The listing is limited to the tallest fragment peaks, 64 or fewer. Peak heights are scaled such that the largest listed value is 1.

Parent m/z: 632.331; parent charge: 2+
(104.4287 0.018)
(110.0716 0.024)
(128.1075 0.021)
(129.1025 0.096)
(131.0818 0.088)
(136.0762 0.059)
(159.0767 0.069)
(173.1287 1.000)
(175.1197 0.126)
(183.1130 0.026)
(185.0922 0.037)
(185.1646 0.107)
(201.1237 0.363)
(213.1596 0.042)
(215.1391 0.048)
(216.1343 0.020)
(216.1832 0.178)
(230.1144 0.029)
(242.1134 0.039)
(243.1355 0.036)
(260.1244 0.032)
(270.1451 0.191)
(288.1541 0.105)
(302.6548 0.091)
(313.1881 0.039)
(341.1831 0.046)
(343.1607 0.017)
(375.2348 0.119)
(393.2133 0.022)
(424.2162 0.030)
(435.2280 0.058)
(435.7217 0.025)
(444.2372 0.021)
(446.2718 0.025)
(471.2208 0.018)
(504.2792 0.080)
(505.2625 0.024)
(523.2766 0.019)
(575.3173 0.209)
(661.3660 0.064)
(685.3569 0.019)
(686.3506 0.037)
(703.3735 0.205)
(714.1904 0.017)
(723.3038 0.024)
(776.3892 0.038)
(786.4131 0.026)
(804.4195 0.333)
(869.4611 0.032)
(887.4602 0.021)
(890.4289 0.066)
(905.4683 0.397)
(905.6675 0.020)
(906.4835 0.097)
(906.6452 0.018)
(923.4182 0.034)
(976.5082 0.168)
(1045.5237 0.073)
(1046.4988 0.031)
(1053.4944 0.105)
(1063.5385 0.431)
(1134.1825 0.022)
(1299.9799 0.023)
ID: SLSATTQAESLR
ID confidence: firm, 99%
Chemical formula: C51H90N16O21
Calculated monoisotopic mass: 1262.6466 Da
Neutral mass: 1262.647 Da
Stretches of unproven order: S1-L2, S10-L11
Matched peaks:
- 131.0818: SA-CO internal
- 159.0767: SA internal
- 173.1287: a(2)
- 175.1197: y(1)
- 183.1130: b(2)-H2O
- 201.1237: b(2)
- 230.1144: TQ internal
- 242.1134: SAT-H2O internal
- 260.1244: SAT internal
- 270.1451: b(3)-H2O
- 288.1541: b(3)
- 341.1831: b(4)-H2O
- 375.2348: y(3)
- 444.2372: y(8)-H2O²⁺
- 504.2792: y(4)
- 575.3173: y(5)
- 685.3569: y(6)-H2O
- 686.3506: y(6)-NH3
- 703.3735: y(6)
- 786.4131: y(7)-H2O
- 804.4195: y(7)
- 887.4602: y(8)-H2O
- 905.4683: y(8)
- 976.5082: y(9)
- 1045.5237: y(10)-H2O
- 1046.4988: y(10)-NH3
- 1063.5385: y(10)

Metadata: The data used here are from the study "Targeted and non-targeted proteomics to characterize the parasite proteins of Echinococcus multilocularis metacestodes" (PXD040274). Organism: Echinococcus multilocularis. Sample details: material: metacestode vesicle tissue; method: nanoLC C18, Q Exactive, data-dependent label-free. Enzymatic digestion was performed using trypsin. Precursors were fragmented using HCD.